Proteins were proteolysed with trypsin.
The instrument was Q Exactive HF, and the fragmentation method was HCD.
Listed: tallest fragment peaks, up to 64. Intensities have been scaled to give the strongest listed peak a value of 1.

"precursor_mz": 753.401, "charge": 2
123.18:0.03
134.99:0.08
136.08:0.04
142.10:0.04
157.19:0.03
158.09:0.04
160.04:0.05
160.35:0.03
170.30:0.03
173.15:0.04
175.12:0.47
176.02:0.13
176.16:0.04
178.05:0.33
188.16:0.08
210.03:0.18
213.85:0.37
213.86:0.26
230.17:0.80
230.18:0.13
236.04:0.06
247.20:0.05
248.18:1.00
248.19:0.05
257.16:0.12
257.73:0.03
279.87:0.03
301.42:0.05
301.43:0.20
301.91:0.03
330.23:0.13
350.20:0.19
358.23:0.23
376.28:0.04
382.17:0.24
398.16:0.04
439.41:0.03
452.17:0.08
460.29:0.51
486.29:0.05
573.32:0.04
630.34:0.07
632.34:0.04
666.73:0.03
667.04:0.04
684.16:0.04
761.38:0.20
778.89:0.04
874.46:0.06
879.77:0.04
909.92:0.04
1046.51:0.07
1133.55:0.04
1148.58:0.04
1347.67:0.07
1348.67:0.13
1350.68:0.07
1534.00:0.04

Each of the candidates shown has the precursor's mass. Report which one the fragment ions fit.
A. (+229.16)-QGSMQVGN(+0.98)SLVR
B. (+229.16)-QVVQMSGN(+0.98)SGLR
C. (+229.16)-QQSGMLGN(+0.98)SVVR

(+229.16)-QQSGMLGN(+0.98)SVVR, option C.

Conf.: 0.99
Ion assignments: 158.09 -> y1-NH3 | 175.12 -> y1 | 230.17 -> cleaved tag | 257.16 -> y2-NH3 | 330.23 -> a1 | 358.23 -> b1 | 460.29 -> y4 | 486.29 -> b2 | 573.32 -> b3 | 630.34 -> b4 | 632.34 -> y6 | 761.38 -> b5 | 874.46 -> b6 | 1046.51 -> b8 | 1133.55 -> b9 | 1148.58 -> y11